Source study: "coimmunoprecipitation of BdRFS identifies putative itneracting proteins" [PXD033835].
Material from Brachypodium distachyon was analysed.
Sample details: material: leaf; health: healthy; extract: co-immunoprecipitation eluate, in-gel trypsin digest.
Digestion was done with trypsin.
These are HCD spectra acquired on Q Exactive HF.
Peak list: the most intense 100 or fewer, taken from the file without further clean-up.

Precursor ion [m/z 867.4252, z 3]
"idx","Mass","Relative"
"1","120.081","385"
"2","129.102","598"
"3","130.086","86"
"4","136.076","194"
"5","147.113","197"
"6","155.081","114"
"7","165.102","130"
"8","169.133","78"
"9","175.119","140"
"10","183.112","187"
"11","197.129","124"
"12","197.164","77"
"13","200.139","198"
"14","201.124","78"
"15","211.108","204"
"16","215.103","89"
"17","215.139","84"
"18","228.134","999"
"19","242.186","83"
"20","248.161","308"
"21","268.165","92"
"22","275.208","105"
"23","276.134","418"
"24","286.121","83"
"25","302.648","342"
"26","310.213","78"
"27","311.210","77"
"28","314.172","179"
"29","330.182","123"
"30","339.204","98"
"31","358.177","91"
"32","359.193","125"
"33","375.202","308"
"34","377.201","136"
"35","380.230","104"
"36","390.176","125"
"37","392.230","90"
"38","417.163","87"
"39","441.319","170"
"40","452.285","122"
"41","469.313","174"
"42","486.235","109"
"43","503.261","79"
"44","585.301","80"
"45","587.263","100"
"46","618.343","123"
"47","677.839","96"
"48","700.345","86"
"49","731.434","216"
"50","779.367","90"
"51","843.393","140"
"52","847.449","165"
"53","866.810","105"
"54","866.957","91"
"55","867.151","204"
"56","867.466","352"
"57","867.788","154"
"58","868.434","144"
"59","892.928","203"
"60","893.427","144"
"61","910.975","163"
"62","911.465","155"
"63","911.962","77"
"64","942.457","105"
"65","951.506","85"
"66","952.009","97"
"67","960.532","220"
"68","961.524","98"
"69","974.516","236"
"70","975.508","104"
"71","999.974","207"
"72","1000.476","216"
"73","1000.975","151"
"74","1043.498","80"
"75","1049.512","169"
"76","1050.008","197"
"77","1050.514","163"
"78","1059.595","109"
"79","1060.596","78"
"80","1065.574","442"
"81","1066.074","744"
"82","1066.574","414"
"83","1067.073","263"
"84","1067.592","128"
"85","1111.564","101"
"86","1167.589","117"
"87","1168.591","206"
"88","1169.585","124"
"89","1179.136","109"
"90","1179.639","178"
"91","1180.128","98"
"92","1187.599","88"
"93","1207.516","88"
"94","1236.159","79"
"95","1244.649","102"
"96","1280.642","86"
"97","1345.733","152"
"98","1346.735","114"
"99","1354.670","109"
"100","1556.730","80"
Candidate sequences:
1. LNFQVDVVESDWGHGADLGALETK 99%
Modifications: none
Formula: C115H174N30O39
Monoisotopic mass: 2599.2554 Da
Precursor mass error: -0.6 ppm
Bond coverage: 17 of 23
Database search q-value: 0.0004
Protein: Aminotransferase class V domain-containing protein (BRADI_3g39750v3, A0A0Q3FGU5)
Neutral mass: 2599.254 Da
Assigned peaks: y1 (147.113) | y2 (248.161) | y3 (377.201) | y6 (618.343) | y7 (731.434) | y10 (974.516) | y11 (1111.564) | y12 (1168.591) | y13 (1354.670) | y13²⁺ (677.839) | y15 (1556.730) | y16²⁺ (843.393) | y17²⁺ (892.928) | y18²⁺ (942.457) | y19²⁺ (999.974) | y20²⁺ (1049.512) | b2 (228.134) | b3 (375.202) | b4 (503.261) | y1-H2O (129.102) | y1-NH3 (130.086) | y3-H2O (359.193) | b2-NH3 (211.108) | b3-NH3 (358.177) | b4-NH3 (486.235) | b5-NH3 (585.301) | a2 (200.139) | internal-VDV (314.172) | internal-NFQ (390.176) | F immonium (120.081) | y17²⁺ isotope (893.427) | y19²⁺ isotope (1000.476) | y19²⁺ 2nd isotope (1000.975) | y20²⁺ isotope (1050.008) | y20²⁺ 2nd isotope (1050.514) | y12 isotope (1169.585)